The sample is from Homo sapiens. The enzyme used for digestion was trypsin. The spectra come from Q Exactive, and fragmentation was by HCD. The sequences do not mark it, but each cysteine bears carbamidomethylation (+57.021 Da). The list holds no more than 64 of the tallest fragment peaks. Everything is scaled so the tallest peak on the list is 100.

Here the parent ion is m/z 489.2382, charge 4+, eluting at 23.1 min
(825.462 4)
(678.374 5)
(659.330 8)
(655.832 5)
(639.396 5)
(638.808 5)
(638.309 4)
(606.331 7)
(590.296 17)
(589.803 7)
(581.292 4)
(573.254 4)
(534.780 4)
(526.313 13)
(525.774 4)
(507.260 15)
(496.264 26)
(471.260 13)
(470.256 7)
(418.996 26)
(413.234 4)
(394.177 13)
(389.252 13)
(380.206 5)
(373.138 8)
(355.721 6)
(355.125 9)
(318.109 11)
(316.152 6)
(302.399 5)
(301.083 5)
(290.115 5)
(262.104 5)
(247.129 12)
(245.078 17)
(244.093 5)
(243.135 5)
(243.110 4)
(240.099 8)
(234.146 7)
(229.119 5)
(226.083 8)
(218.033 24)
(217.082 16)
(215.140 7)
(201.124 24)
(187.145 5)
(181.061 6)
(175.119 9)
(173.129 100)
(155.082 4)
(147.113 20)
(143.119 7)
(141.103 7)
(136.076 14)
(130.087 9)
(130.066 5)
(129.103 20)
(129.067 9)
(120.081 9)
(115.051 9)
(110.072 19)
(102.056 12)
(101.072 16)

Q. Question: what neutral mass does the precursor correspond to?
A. Taking the proton mass 1.00728 off the m/z and then multiplying by 4 gives 1952.924 Da.

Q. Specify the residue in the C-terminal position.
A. K (lysine).

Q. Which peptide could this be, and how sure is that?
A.
1. SLDEQANQENDALHK[GG]K, probability 99%

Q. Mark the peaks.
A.
| m/z | ion |
|---|---|
| 173.129 | a2 |
| 201.124 | b2 |
| 129.103 | y1-18 |
| 147.113 | y1 |
| 110.072 | immonium H |
| 590.296 | y9-17^2 |
| 101.072 | immonium Q |
| 526.313 | y3 |
| 389.252 | y2 |
| 102.056 | immonium E |
| 355.125 | int. DEQ-18 |
| 130.087 | y1-17 |
| 373.138 | int. DEQ |
| 589.803 | y9-18^2 |
| 470.256 | y7^2 |
| 355.721 | y5^2 |
| 316.152 | b3 |
| 655.832 | y10^2 |
| 639.396 | y4 |
| 534.780 | y8^2 |
| 413.234 | y6^2 |
| 525.774 | y8-18^2 |
| 825.462 | y6 |
| 573.254 | b5 |